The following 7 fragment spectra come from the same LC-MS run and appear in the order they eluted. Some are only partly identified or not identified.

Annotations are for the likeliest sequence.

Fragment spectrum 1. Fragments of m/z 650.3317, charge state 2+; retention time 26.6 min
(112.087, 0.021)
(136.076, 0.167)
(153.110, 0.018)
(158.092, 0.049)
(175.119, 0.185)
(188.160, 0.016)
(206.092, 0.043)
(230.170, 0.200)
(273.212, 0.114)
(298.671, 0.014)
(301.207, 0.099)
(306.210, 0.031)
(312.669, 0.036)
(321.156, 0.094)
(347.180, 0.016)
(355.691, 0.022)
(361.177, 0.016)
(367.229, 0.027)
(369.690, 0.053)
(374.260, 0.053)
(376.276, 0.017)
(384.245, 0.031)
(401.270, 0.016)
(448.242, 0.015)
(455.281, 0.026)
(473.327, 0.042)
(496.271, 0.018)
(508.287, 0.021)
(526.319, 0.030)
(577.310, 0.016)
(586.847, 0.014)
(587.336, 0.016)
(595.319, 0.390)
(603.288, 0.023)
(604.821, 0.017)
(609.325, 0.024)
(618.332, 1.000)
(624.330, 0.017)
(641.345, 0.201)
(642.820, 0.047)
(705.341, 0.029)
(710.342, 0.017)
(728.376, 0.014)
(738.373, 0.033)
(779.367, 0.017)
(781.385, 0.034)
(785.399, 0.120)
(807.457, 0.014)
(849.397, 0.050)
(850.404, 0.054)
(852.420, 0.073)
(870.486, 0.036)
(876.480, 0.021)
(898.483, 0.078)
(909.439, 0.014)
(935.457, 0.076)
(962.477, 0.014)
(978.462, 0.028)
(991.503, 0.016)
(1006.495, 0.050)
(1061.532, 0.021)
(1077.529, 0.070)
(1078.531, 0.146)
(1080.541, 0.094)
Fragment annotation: p-CH4SO^2+ = 618.332, y5 = 595.319, b5-CH4SO = 641.345, whole tag = 230.170, y1 = 175.119, imm Y = 136.076, b7-CH4SO = 785.399, a1 = 273.212, b1 = 301.207, y2-NH3 = 321.156, b8-CH4SO = 898.483, y9-CH4SO = 935.457, y8 = 852.420, b7 13C = 850.404, b7 = 849.397, y1-NH3 = 158.092, y7 = 781.385, b2-CH4SO = 384.245, b4-CH4SO = 526.319, b5 = 705.341, b3-CH4SO = 455.281, imm R-NH3 = 112.087, y4 = 508.287, y6 = 710.342, y5-H2O = 577.310, b2 = 448.242, b6-CH4SO = 728.376, b8 = 962.477
Best candidate: (tmt)-AM(ox)AADSGLYR (confident, 99%)
Mods: a TMT 6/10/11-plex tag on the N-terminus and oxidation on M2 | Precursor mass error: -0.3 ppm | Backbone bonds with an ion: 9 of 9 | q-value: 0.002 | Protein: CD226 antigen (Predicted), isoform CRA_b (Cd226, A6K5P0) | Residues whose order the peaks leave open: none

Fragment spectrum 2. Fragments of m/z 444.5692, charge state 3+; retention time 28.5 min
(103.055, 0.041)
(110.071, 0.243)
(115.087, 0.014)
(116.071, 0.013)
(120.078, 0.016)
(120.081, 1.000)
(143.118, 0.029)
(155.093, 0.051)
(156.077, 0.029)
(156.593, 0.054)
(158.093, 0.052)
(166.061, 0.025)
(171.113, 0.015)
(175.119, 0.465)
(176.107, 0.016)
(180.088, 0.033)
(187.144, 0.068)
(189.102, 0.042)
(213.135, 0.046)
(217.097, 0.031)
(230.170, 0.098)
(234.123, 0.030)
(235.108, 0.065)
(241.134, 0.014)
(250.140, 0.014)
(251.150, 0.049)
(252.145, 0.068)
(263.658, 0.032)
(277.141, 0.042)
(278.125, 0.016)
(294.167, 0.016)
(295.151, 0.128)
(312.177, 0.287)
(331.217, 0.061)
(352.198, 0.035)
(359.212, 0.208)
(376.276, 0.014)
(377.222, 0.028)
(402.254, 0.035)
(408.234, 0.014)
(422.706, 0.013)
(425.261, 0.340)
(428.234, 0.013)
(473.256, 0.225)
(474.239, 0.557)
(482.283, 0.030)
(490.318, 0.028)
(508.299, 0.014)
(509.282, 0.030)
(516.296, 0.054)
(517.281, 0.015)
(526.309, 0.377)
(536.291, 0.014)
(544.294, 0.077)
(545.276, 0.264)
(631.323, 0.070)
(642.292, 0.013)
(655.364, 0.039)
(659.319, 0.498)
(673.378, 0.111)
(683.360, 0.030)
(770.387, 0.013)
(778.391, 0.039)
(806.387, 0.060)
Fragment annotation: imm F = 120.081, b2 = 474.239, b4 = 659.319, y1 = 175.119, y4 = 526.309, y3 = 425.261, y2 = 312.177, b3 = 545.276, imm H = 110.071, b1 = 359.212, y2-NH3 = 295.151, y5 = 673.378, whole tag = 230.170, a4 = 631.323, a1 = 331.217, b5 = 806.387, y2^2+ = 156.593, y1-NH3 = 158.093, IH internal = 251.150, y3^2+ = 213.135, a5 = 778.391, y5-H2O = 655.364, TIH internal = 352.198, y4^2+ = 263.658, y4-NH3 = 509.282, y2-H2O = 294.167, a3 = 517.281, y3-NH3 = 408.234, y4-H2O = 508.299, y6-NH3 = 770.387, b4-NH3 = 642.292
Best candidate: (tmt)-EN(deam)ANFTIHR (probable, 95%)
Mods: a TMT 6/10/11-plex tag on the N-terminus and deamidation on N2 | Precursor mass error: +1.9 ppm | Backbone bonds with an ion: 8 of 8 | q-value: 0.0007 | Residues whose order the peaks leave open: none

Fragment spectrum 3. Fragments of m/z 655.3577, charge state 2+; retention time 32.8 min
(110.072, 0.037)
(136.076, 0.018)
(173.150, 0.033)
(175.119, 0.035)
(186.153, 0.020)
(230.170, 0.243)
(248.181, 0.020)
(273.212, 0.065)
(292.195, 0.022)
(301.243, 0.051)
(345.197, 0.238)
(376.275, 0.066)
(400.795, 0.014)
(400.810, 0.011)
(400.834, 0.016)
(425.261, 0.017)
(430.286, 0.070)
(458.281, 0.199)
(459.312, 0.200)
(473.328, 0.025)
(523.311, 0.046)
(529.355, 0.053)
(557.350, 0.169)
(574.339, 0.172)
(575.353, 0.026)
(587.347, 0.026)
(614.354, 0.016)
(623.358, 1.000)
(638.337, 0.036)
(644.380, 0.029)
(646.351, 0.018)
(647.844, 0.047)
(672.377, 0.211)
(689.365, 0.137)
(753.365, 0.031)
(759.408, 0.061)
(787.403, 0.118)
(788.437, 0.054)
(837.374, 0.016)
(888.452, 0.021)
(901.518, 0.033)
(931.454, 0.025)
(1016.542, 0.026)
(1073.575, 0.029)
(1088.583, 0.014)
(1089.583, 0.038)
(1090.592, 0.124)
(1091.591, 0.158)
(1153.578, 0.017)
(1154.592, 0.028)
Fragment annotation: p-CH4SO^2+ = 623.358, whole tag = 230.170, b1 = 345.197, b4 = 672.377, y2-CH4SO = 459.312, b2 = 458.281, y3-CH4SO = 574.339, b3 = 557.350, y4-CH4SO = 689.365, b5 = 787.403, a2 = 430.286, y1 = 376.275, a5 = 759.408, y5-CH4SO = 788.437, a3 = 529.355, y2 = 523.311, y3 = 638.337, y6-CH4SO = 901.518, y4 = 753.365, a4 = 644.380, p-H2O^2+ = 646.351
Best candidate: (tmt)-DLVN(deam)DM(ox)K(tmt) (confident, 99%)
Mods: a TMT 6/10/11-plex tag on the N-terminus, deamidation on N4, oxidation on M6 and a TMT 6/10/11-plex tag on K7 | Precursor mass error: +0.6 ppm | Backbone bonds with an ion: 6 of 6 | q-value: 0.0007 | Protein: Annexin A5 (Anxa5, P14668) | Residues whose order the peaks leave open: none

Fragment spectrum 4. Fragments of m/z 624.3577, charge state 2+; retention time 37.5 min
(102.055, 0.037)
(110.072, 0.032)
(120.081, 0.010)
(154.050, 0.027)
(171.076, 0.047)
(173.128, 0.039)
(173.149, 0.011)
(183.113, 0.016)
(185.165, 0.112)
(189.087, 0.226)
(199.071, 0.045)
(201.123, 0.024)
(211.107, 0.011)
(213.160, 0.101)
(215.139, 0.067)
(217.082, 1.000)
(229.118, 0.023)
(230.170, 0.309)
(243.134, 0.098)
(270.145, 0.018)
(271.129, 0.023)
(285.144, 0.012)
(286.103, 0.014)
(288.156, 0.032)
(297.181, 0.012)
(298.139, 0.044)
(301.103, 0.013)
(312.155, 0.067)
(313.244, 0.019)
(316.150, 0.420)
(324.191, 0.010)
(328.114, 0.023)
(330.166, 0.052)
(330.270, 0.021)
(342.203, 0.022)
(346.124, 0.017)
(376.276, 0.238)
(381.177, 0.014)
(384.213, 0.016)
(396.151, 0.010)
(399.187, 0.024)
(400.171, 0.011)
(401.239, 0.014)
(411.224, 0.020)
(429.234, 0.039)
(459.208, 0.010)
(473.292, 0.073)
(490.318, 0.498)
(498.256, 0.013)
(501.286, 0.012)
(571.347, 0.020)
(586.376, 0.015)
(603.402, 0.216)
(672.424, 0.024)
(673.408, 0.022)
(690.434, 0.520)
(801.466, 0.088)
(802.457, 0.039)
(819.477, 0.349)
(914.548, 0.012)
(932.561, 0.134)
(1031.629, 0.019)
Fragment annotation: b2 = 217.082, y4 = 690.434, y2 = 490.318, b3 = 316.150, y5 = 819.477, whole tag = 230.170, y1 = 376.276, a2 = 189.087, y3 = 603.402, y6 = 932.561, VL-CO internal = 185.165, VL internal = 213.160, LE internal = 243.134, y5-H2O = 801.466, y2-NH3 = 473.292, LES-H2O internal = 312.155, LE-CO internal = 215.139, LES internal = 330.166, b2-H2O = 199.071, b3-H2O = 298.139, y5-NH3 = 802.457, b4 = 429.234, SL-CO internal = 173.128, imm E = 102.055, a3 = 288.156, SL internal = 201.123, y4-H2O = 672.424, EV internal = 229.118, y4-NH3 = 673.408, EVL internal = 342.203, b4-H2O = 411.224, y7 = 1031.629, SL-H2O internal = 183.113, y3-NH3 = 586.376, y5-H2O^2+ = 401.239, y6-H2O = 914.548, EV-H2O internal = 211.107, EVL-H2O internal = 324.191
Best candidate: SEVLESLNK(tmt) (confident, 99%)
Mods: a TMT 6/10/11-plex tag on K9 | Precursor mass error: +2.9 ppm | Backbone bonds with an ion: 7 of 8 | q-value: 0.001 | Residues whose order the peaks leave open: S1-E2

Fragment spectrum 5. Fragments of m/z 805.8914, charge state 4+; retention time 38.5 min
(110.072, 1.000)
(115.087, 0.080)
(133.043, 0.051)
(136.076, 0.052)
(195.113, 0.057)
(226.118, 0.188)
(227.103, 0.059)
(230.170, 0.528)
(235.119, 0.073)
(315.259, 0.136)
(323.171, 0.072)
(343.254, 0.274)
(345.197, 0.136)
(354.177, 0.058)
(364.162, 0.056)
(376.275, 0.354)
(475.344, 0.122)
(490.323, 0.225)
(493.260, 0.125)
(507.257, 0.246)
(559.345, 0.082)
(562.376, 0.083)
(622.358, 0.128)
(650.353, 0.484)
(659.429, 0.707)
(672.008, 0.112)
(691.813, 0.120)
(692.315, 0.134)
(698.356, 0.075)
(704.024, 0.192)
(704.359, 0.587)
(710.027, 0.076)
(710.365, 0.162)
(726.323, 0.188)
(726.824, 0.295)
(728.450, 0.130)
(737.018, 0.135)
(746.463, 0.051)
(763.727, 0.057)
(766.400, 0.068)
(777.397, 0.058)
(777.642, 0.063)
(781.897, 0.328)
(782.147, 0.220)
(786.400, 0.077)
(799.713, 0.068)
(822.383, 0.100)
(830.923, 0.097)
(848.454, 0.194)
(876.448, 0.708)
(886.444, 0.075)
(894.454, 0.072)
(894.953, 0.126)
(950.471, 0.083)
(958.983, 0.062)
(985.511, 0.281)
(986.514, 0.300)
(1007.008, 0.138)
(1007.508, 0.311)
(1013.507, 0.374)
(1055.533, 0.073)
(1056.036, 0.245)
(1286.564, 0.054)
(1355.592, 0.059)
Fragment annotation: imm H = 110.072, b5 = 876.448, y4 = 659.429, whole tag = 230.170, b3 = 650.353, b6 = 1013.507, y1 = 376.275, y16-H3PO4^2+ 13C = 1007.508, a6 13C = 986.514, a6 = 985.511, b1 = 343.254, b6^2+ = 507.257, b2 = 490.323, a5 = 848.454, PQ internal = 226.118, y16-H3PO4^2+ = 1007.008, a1 = 315.259, b16^3+ = 737.018, y5-H3PO4 = 728.450, a3 = 622.358, y14-H3PO4^2+ 13C = 894.953, y2 = 475.344, y3 = 562.376, y17-H3PO4^2+ = 1055.533, HP internal = 235.119, y14-H3PO4^2+ = 894.454, PPQ internal = 323.171, PE internal = 227.103, PQQ internal = 354.177, PP internal = 195.113, PEH internal = 364.162, imm C(cam) = 133.043
Best candidate: (tmt)-IFC(cam)PEHPPQQEETTERADS(ph)PSVK(tmt) (likely, 65%); alternatively (tmt)-IFC(cam)PEHPPQQEET(ph)TERADSPSVK(tmt) (unlikely, 5%)
Same sequence; the site is what is uncertain.

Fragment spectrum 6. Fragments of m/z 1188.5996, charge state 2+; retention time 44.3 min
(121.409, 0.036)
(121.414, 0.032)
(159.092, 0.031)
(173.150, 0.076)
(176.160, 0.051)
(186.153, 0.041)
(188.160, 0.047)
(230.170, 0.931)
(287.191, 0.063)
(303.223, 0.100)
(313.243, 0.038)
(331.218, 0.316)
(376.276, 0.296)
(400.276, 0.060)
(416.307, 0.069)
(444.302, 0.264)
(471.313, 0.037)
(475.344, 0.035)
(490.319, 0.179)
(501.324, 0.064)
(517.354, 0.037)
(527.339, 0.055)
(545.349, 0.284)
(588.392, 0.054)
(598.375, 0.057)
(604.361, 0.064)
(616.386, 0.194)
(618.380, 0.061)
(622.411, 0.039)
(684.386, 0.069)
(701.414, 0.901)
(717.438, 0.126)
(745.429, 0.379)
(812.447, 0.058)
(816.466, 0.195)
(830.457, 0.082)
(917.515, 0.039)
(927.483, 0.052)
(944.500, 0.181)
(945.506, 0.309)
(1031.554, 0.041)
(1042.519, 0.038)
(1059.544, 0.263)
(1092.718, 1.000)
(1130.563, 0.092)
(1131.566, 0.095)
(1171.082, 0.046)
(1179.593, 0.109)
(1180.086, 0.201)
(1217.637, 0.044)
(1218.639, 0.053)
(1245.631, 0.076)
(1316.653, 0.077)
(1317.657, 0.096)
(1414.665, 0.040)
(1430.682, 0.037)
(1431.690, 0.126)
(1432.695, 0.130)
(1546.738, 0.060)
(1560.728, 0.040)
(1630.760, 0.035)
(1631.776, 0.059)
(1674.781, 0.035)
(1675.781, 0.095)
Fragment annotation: whole tag = 230.170, y4 = 701.414, b5 = 745.429, b1 = 331.218, b7 = 945.506, y1 = 376.276, b3 = 545.349, b2 = 444.302, b8 = 1059.544, p-NH3^2+ 13C = 1180.086, b6 = 816.466, b4 = 616.386, y6 = 944.500, y2 = 490.319, b11 13C = 1432.695, a5 = 717.438, b11 = 1431.690, p-NH3^2+ = 1179.593, a1 = 303.223, y8 13C = 1131.566, b13 13C = 1675.781, y8 = 1130.563, y5 = 830.457, b9 = 1245.631, a2 = 416.307, y4-NH3 = 684.386, y3 = 604.361, y12 13C = 1631.776, y5-H2O = 812.447, b4-H2O = 598.375, b3-H2O = 527.339, a4 = 588.392, a9 13C = 1218.639, a9 = 1217.637, a8 = 1031.554, b11-NH3 = 1414.665, a7 = 917.515, b8-NH3 = 1042.519, a3 = 517.354, y10 = 1430.682, b13 = 1674.781, y12 = 1630.760, imm W = 159.092
Best candidate: (tmt)-TLTAEAENWADNEPNNK(tmt) via the M+1 peak (confident, 99%)
Mods: a TMT 6/10/11-plex tag on the N-terminus and a TMT 6/10/11-plex tag on K17 | Backbone bonds with an ion: 15 of 16 | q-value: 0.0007 | Protein: P-selectin (Selp, P98106) | Residues whose order the peaks leave open: A10-D11

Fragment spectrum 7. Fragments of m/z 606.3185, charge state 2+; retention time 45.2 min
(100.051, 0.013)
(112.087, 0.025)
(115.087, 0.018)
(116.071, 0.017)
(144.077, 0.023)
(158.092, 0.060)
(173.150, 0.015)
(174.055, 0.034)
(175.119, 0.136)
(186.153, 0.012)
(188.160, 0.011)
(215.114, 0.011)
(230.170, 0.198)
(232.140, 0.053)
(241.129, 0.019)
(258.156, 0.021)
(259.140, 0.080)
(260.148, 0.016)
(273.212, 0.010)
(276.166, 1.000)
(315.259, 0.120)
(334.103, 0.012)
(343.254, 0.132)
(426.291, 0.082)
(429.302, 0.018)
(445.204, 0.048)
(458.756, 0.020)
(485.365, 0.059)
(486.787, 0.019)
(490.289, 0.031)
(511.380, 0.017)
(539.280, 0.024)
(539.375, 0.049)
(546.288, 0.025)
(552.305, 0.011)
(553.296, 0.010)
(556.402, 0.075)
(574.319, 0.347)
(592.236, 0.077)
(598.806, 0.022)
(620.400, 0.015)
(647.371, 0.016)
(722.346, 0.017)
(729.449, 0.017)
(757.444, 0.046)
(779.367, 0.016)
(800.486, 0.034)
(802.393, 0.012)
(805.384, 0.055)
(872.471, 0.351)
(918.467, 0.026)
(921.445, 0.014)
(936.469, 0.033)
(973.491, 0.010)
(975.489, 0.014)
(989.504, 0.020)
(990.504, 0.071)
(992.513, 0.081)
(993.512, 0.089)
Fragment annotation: y2 = 276.166, b5-CH4SO = 872.471, p-CH4SO^2+ = 574.319, whole tag = 230.170, y1 = 175.119, b1 = 343.254, a1 = 315.259, b2-CH4SO = 426.291, y2-NH3 = 259.140, y4-NH3 = 592.236, y1-NH3 = 158.092, y6-CH4SO = 805.384, b3-CH4SO = 539.375, b4-CH4SO = 757.444, b5 = 936.469, b2 = 490.289, b5-H2O = 918.467, imm R-NH3 = 112.087, y2-H2O = 258.156, y5 = 722.346, W(diox)D internal = 334.103
Best candidate: (tmt)-LM(ox)IW(diox)DTR (likely, 80%); alternatively (tmt)-IM(ox)IW(diox)DTR (unlikely, 10%)
The I/L forms fit the peaks equally well.

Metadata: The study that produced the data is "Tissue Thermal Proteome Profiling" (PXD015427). The sample material stems from Rattus norvegicus. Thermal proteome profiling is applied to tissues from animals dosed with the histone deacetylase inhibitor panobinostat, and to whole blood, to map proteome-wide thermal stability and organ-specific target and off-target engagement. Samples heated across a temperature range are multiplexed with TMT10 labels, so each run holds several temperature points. Digestion protease: trypsin. Instrument used: Q Exactive. Fragmentation used: HCD.